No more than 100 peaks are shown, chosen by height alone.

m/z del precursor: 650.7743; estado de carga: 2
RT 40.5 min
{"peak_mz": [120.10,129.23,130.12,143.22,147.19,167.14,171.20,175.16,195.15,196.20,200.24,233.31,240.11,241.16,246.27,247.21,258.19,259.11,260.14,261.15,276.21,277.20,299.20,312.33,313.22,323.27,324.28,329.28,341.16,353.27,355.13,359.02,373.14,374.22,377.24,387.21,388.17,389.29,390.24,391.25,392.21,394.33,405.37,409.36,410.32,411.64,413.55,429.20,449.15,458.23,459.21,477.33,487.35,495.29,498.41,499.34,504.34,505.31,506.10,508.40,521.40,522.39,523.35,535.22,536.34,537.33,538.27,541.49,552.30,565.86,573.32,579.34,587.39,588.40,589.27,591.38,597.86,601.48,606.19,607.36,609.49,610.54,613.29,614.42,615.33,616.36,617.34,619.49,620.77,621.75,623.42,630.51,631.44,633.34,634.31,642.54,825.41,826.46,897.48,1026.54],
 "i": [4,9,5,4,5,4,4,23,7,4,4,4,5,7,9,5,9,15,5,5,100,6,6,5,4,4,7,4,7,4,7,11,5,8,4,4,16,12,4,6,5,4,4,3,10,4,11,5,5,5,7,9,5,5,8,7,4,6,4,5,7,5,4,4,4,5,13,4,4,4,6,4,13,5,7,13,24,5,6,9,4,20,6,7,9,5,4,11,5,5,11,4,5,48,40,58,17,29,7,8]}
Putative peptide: QM(+15.99)EAPDDWHR
Assignment confidence: high, 99%
Modifications: oxidation on M2 | Chemical formula: C54H77N17O19S | Calculated monoisotopic mass: 1299.5302 Da | Mass error: +2.9 ppm | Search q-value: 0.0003 | Order not fixed by the main ion series: Q1-M2, E3-A4
Peak assignments:
276.21	b2
175.16	y1
825.41	y6
388.17	b3-NH3
259.11	b2-NH3
413.55	y6²⁺
258.19	b2-H2O
498.41	y3
459.21	b4-NH3
613.29	y4
573.32	b5
458.23	b4-H2O
312.33	y2
387.21	b3-H2O
377.24	a3

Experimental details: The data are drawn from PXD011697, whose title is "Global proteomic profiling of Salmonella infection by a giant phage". Organism: Salmonella phage SPN3US. Conditions of this sample: material: cells; medium: M9CA medium with glucose. Digested with trypsin. The instrument used was Orbitrap Fusion Lumos. The fragment scans are low resolution (about ±0.5 m/z).